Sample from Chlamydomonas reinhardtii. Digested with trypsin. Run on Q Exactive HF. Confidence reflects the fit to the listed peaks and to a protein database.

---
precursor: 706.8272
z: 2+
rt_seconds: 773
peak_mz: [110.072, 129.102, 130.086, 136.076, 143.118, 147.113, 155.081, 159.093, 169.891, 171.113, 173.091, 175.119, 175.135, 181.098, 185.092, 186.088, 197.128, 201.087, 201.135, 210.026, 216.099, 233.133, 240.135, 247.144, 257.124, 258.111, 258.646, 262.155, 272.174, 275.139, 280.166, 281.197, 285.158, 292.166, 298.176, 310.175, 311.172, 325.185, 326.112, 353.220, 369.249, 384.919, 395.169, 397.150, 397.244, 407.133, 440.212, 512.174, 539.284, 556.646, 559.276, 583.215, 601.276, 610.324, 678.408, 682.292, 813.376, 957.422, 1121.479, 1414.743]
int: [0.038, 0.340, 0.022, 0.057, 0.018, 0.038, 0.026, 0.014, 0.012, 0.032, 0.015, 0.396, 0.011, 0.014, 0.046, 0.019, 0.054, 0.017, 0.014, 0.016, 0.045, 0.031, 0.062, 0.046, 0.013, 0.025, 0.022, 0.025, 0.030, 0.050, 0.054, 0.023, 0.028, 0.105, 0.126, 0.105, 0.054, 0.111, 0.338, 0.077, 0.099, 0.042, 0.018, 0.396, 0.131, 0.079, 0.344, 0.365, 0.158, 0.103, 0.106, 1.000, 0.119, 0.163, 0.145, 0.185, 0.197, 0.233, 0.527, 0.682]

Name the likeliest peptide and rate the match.
  YKPVQDVADAC[Trioxidation]R (strong, 90%)

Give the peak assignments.
136.076 imm. Y; 143.118 int(VA-CO); 171.113 int(VA); 175.119 y1; 197.128 int(PV); 258.111 int(ADA); 275.139 b2-NH3; 292.166 b2; 325.185 int(PVQ); 326.112 y2; 397.150 y3; 440.212 int(PVQD); 512.174 y4; 539.284 int(PVQDV); 583.215 y5; 610.324 int(PVQDVA); 682.292 y6; 1121.479 y10